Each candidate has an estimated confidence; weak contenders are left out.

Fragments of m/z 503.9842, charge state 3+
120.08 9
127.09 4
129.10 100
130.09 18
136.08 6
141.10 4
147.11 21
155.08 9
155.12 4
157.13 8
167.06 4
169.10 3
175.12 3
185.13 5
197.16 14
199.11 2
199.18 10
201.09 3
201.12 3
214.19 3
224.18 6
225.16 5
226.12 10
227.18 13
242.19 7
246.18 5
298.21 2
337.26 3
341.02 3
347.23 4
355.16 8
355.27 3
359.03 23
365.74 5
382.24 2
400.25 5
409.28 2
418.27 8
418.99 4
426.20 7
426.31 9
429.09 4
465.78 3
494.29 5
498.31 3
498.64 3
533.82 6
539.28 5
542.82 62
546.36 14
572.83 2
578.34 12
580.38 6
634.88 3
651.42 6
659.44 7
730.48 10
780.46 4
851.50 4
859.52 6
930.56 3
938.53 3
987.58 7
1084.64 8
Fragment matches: 147.11: y1, 246.18: y2, 347.23: y3, 418.27: y4, 546.36: y5, 659.44: y6, 730.48: y7, 365.74: y7++, 859.52: y8, 930.56: y9, 465.78: y9++, 987.58: y10, 494.29: y10++, 1084.64: y11, 542.82: y11++, 578.34: y12++, 634.88: y13++, 242.19: b2, 355.27: b3, 426.31: b4, 580.38: b6, 651.42: b7, 780.46: b8, 851.50: b9, 129.10: y1-H2O, 130.09: y1-NH3, 400.25: y4-H2O, 201.12: y4-NH3++, 533.82: y11-H2O++, 224.18: b2-H2O, 225.16: b2-NH3, 337.26: b3-H2O, 409.28: b4-NH3, 214.19: a2, 498.31: p-NH3+++, 127.09: int(PG-CO), 141.10: int(AP-CO), 155.08: int(PG), 157.13: int(LA-CO), 169.10: int(AP), 185.13: int(LA), 199.18: int(LL-CO), 201.09: int(AE), 226.12: int(APG), 227.18: int(LL), 298.21: int(LLA), 355.16: int(PGAE), 426.20: int(PGAEA), 539.28: int(PGAEAI), 498.64: p-NH3+++ iso1
Candidates:
* KLLAPGAEAIKATVK - very high, 99%
Precursor error: +1.2 ppm
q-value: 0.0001
Source protein: Fructose-1,6-bisphosphate aldolase, class II (fba, C7G5D8)
Residues: 261-275

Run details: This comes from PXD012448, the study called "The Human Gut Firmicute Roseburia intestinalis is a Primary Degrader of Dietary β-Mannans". Species sampled: Roseburia intestinalis L1-82. Recorded for this sample: strain: L1-82; genome: PRJNA30005; medium: YCFA with 0.5% glucose; time: mid-exponential phase. Cleaved with trypsin. The fragmentation method was HCD, and the measurements were made on Q Exactive.